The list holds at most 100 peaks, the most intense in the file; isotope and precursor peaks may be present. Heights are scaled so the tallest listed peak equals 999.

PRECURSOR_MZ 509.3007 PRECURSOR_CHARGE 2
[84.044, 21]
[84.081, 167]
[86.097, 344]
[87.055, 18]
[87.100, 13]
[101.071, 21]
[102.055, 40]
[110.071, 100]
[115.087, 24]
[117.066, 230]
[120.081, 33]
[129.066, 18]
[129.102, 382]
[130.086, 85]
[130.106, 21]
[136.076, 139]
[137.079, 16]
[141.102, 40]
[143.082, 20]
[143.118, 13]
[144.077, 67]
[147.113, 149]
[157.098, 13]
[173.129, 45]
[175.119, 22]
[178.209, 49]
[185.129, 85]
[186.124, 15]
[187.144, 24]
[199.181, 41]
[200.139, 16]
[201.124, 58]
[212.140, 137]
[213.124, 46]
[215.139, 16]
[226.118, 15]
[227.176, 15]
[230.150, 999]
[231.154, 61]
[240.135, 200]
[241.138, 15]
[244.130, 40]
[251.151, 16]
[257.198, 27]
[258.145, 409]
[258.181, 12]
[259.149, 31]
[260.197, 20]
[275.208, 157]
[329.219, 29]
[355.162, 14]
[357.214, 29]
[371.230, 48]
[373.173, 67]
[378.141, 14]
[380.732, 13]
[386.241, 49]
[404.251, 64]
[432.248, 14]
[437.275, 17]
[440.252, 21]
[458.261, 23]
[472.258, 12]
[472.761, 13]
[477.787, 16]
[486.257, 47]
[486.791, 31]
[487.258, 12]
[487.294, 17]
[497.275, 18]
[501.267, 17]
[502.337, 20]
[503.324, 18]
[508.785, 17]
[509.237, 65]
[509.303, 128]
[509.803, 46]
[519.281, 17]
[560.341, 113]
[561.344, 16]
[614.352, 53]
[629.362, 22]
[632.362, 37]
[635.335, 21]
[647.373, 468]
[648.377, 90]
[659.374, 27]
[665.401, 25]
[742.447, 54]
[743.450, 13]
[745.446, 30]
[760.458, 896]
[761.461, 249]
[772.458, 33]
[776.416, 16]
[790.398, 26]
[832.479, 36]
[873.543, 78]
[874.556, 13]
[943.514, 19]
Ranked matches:
- [+42.0106]-SKLSKIGN[+0.9840]K (high, 99%)
Mods: acetylation on the N-terminus and deamidation on N8 | Chemical formula: C44H80N12O15 | Theoretical neutral mass: 1016.5866 Da | Backbone bonds with an ion: 5 of 8 | Neutral mass: 1016.587 Da | Residues whose order the peaks leave open: S1-K2, I6-N8
Assignments:
immonium K-NH3	84.081
immonium L/I	86.097
immonium L/I isotope	87.100
a1	102.055
y1-H2O	129.102
y1-NH3	130.086
y1-H2O isotope	130.106
y1	147.113
LS-CO internal	173.129
LS internal	201.124
a2	230.150
a2 isotope	231.154
b2-H2O	240.135
b2-H2O isotope	241.138
y2-H2O	244.130
b2	258.145
b2 isotope	259.149
KLS internal	329.219
b3	371.230
y7++	380.732
SKIG internal	386.241
y4	432.248
b4-H2O	440.252
b4	458.261
prec++	509.303
prec++ isotope	509.803
y5	560.341
y5 isotope	561.344
y6-H2O	629.362
y6	647.373
y6 isotope	648.377
y7-H2O	742.447
y7-H2O isotope	743.450
y7	760.458
y7 isotope	761.461

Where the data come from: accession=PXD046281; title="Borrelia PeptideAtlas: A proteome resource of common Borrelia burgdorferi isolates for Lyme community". Organism: Borreliella burgdorferi. Experimental condition: run type: fraction series; strain: B31-5A4; extract: total proteome, high pH reversed-phase fractionation; fraction: fraction 1.